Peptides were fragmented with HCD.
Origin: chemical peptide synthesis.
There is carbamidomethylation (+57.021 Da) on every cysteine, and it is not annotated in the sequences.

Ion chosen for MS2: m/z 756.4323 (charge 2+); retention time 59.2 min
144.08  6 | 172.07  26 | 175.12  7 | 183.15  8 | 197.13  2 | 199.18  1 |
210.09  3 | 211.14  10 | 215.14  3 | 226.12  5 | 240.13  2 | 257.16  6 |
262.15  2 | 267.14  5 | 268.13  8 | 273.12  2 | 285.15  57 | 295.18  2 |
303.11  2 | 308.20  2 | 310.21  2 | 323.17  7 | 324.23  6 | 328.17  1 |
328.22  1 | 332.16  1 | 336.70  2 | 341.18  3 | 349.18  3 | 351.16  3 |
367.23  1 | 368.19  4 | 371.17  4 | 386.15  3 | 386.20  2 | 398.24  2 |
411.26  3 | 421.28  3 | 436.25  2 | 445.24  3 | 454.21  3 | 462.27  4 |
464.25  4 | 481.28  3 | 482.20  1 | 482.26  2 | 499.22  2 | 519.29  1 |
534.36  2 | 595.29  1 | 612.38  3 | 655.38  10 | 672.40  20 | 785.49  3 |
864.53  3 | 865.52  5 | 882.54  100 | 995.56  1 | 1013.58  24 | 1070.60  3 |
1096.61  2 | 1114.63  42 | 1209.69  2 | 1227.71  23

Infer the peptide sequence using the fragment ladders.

With m/z 756.4323 and charge 2+, the precursor has a neutral mass of 1510.850 Da.

y series, reading in from the C-terminus, initial value water plus a proton (19.018):
y1 175.12: +156.10 = R
y2 262.15: +87.03 = S
y3 349.18: +87.03 = S
y4 462.27: +113.09 = L/I
y6 672.40: +210.13 = maybe L/I + P; order not shown
y7 785.49: +113.09 = L/I
y8 882.54: +97.05 = P
y9 1013.58: +131.04 = M
y10 1114.63: +101.05 = T
y11 1227.71: +113.08 = L/I
Gap between the last y ion and the whole peptide (MH+): 284.15 = maybe F + H, or Q + R; order not shown

b series, read from the N-terminus, starting from a proton (1.007):
b2 172.07: +171.06 = maybe G + N; order not shown
b3 285.15: +113.08 = L/I
b4 398.24: +113.09 = L/I

Combined: {171.06}LLTMPL{210.13}LSSR. These steps give only the mass of each gap. Any L could be I.

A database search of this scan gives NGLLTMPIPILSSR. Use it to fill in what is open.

Gap 171.06 -> NG (171.064)
Gap 210.13 -> PI (210.137)
The whole peptide comes to 1510.854 Da, against 1510.850 measured.

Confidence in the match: 0.99
Peak annotations:
175.12 y1
262.15 y2
349.18 y3
462.27 y4
672.40 y6
785.49 y7
882.54 y8
1013.58 y9
1114.63 y10
1227.71 y11
172.07 b2
285.15 b3
398.24 b4
332.16 y3-NH3
445.24 y4-NH3
655.38 y6-NH3
864.53 y8-H2O
865.52 y8-NH3
995.56 y9-H2O
1096.61 y10-H2O
1209.69 y11-H2O
267.14 b3-H2O
268.13 b3-NH3
481.28 b5-H2O
482.26 b5-NH3
144.08 a2
257.16 a3
183.15 internal PI-CO
197.13 internal LT-H2O
211.14 internal PI
215.14 internal LT
308.20 internal PIP
310.21 internal LLT-H2O
324.23 internal IPI
328.22 internal LLT
411.26 internal PILS
421.28 internal PIPI
534.36 internal PIPIL